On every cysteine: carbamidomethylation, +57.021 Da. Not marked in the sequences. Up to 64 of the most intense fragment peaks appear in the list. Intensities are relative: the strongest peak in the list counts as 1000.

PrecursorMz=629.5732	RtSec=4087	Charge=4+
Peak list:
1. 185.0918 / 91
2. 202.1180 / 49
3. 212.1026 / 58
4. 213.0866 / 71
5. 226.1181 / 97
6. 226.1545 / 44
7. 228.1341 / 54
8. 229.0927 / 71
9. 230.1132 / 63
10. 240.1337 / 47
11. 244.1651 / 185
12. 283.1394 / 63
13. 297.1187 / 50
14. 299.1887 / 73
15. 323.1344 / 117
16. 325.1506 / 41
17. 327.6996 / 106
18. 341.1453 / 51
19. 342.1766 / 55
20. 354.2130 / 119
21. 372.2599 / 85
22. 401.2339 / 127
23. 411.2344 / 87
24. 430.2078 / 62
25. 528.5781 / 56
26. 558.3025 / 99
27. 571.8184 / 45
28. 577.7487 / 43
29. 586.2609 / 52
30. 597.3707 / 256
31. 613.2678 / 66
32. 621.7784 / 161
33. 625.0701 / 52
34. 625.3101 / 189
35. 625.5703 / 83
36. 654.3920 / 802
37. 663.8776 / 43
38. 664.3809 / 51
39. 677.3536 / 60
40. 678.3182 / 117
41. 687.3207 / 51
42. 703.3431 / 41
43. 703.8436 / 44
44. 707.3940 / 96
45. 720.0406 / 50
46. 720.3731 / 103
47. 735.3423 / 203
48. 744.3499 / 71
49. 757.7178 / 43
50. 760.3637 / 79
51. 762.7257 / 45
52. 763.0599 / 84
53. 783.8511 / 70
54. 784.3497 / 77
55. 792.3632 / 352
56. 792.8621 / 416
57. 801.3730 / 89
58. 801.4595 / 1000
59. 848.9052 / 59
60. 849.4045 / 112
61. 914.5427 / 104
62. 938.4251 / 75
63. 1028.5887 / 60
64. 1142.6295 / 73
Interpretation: QTQQRPTDM[Oxidation]SALNNLFGPQKPK (0.99)
Calculated monoisotopic mass: 2514.2649 Da | Bond coverage: 13 of 21 | Protein match: SCY1-like protein 2 (SCYL2, Q6P3W7) | Measured neutral mass: 2514.264 Da | Order not fixed by the main ion series: Q1-T2, R5-M9, A11-L12, P18-Q19, P21-K22
Fragment matches:
- 202.1180: a2+
- 212.1026: b2-H2O+
- 213.0866: b2-NH3+
- 226.1181: int(PQ)
- 226.1545: y2-H2O+
- 228.1341: int(LN)
- 229.0927: int(NN)
- 230.1132: b2+
- 244.1651: y2+
- 283.1394: int(GPQ)
- 299.1887: y5++
- 327.6996: y6++
- 341.1453: b3-NH3+
- 342.1766: int(LNN)
- 354.2130: int(PQK)
- 372.2599: y3+
- 401.2339: y7++
- 411.2344: int(GPQK)
- 430.2078: int(FGPQ)
- 571.8184: y10++
- 586.2609: b10-H2O++
- 597.3707: y5+
- 621.7784: b11-H2O++
- 625.0701: precursor-H2O++++
- 654.3920: y6+
- 663.8776: y12++
- 664.3809: y12++ iso1
- 677.3536: y18+++
- 678.3182: b12-H2O++
- 687.3207: b12++
- 707.3940: y13++
- 720.0406: y19+++
- 720.3731: y19+++ iso1
- 735.3423: b13-H2O++
- 744.3499: b13++
- 762.7257: y20+++
- 763.0599: y20+++ iso1
- 792.3632: b14-H2O++
- 792.8621: b14-NH3++
- 801.3730: b14++
- 801.4595: y7+
- 848.9052: b15-H2O++
- 849.4045: b15-NH3++
- 914.5427: y8+
- 938.4251: b8-NH3+
- 1028.5887: y9+
- 1142.6295: y10+

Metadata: Sampled organism(s): Homo sapiens. Recorded for this sample: strain: A549; material: cells; treatment: TNF-alpha; extract: FLAG-TNF receptor complex pull-down, in-gel digestion; method: SILAC labelling; fraction: 3. The proteins were cleaved with trypsin. The spectra were recorded with HCD fragmentation.